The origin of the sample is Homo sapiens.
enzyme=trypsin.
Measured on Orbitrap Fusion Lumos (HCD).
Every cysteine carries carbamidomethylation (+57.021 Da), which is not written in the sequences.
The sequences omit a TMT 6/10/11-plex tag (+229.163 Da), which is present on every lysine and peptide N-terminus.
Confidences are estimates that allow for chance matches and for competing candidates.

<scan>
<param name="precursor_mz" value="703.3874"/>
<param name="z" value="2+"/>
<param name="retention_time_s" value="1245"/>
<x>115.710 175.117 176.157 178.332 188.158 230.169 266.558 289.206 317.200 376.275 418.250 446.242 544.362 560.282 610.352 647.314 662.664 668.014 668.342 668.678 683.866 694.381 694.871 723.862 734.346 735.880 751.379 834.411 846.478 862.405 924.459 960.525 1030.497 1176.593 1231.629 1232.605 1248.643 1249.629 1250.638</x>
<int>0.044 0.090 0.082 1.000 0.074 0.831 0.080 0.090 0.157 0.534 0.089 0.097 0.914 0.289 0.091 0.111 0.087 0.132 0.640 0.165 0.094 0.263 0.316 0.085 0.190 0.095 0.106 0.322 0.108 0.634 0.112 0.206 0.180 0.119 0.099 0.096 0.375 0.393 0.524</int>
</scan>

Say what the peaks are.
230.169 whole tag | 289.206 a(1) | 317.200 b(1) | 376.275 y(1) | 418.250 a(2) | 446.242 b(2) | 544.362 y(3) | 560.282 b(3) | 647.314 b(4) | 694.381 precursor-18^2+ | 694.871 precursor-17^2+ | 734.346 b(5) | 834.411 a(6) | 846.478 y(6) | 862.405 b(6) | 960.525 y(7) | 1030.497 b(8)

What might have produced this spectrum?
SENSSQPAK, very high